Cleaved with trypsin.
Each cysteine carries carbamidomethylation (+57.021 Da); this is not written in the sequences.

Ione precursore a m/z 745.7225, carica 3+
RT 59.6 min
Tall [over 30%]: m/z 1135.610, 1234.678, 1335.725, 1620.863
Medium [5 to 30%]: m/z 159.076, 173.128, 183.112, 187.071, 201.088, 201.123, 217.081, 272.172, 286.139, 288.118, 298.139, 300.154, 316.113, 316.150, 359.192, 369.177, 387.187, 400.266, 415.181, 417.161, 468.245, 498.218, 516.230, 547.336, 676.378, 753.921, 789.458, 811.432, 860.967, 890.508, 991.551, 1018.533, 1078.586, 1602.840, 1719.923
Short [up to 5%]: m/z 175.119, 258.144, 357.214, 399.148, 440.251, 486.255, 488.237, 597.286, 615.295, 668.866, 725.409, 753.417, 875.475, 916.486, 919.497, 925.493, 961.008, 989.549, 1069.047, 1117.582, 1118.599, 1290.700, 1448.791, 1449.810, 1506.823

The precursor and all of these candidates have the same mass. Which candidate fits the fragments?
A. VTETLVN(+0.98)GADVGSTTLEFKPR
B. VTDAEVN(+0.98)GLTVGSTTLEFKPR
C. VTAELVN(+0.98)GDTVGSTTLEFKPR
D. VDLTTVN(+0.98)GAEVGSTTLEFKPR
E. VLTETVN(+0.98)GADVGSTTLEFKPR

Best fit: B
Looking at matched b and y ions, we get 12 for A, 20 for B, 13 for C, 11 for D and 11 for E.

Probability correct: 0.95
Peak annotations:
* 175.119 = y1+
* 272.172 = y2+
* 400.266 = y3+
* 547.336 = y4+
* 676.378 = y5+
* 789.458 = y6+
* 890.508 = y7+
* 991.551 = y8+
* 1078.586 = y9+
* 1135.610 = y10+
* 1234.678 = y11+
* 1335.725 = y12+
* 753.417 = y14++
* 1620.863 = y15+
* 1719.923 = y16+
* 201.123 = b2+
* 316.150 = b3+
* 387.187 = b4+
* 516.230 = b5+
* 615.295 = b6+
* 1602.840 = y15-H2O+
* 183.112 = b2-H2O+
* 298.139 = b3-H2O+
* 369.177 = b4-H2O+
* 498.218 = b5-H2O+
* 597.286 = b6-H2O+
* 173.128 = a2+
* 359.192 = a4+
* 488.237 = a5+
* 159.076 = internal DA-CO
* 187.071 = internal DA
* 201.088 = internal AE
* 217.081 = internal TD
* 258.144 = internal TVG
* 286.139 = internal N(+0.98)GL
* 288.118 = internal TDA
* 300.154 = internal AEV
* 316.113 = internal DAE
* 415.181 = internal DAEV
* 417.161 = internal TDAE